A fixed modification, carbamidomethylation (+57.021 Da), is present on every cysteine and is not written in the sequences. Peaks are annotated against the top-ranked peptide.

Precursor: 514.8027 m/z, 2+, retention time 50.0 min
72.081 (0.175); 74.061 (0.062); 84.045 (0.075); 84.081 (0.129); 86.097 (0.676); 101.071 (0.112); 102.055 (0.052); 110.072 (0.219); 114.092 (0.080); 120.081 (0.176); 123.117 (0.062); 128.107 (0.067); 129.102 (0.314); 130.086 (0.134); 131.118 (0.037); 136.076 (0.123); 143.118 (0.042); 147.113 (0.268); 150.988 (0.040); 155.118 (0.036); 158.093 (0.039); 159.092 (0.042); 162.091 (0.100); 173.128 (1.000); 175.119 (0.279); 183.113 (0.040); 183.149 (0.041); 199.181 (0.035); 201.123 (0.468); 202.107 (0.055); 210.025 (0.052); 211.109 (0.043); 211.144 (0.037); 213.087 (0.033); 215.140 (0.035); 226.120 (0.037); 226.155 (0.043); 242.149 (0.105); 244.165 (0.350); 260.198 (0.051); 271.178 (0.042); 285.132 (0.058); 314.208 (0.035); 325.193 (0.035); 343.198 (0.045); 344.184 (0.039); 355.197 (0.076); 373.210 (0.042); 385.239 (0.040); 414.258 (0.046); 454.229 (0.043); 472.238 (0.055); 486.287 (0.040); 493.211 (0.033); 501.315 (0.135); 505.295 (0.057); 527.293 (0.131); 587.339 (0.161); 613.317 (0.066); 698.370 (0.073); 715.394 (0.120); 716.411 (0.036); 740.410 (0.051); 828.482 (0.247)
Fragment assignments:
173.128: a2
86.097: L/I immonium
201.123: b2
244.165: y2
129.102: y1-H2O
147.113: y1
828.482: y7
72.081: V immonium
587.339: y5
130.086: y1-NH3
84.081: K-NH3 immonium
715.394: y6
101.071: Q immonium
242.149: int IQ
355.197: y3-H2O
84.045: E-H2O immonium
698.370: y6-NH3
74.061: a1
472.238: int QTLE
102.055: E immonium
343.198: int IQT
226.155: y2-H2O
373.210: y3
183.113: b2-H2O
486.287: y4
215.140: int TL
314.208: b3
Candidate sequences:
#1 TVIQTLEPK (prob. 0.99)
Mods: none | Monoisotopic mass: 1027.5914 Da | Precursor error: -0.5 ppm | Share of listed intensity explained: 66% | Bond coverage: 7 of 8 | Protein match: Protein Hook homolog 2 (Hook2, Q7TMK6) | Position in protein: 607-615 | Precursor neutral mass: 1027.591 Da

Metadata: Material from Mus musculus was analysed. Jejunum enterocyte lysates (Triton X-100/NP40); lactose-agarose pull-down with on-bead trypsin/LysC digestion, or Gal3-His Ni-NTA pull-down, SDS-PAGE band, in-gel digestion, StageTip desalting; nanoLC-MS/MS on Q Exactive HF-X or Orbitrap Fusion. Protease for the digest: trypsin. The technique used to fragment the peptides was HCD.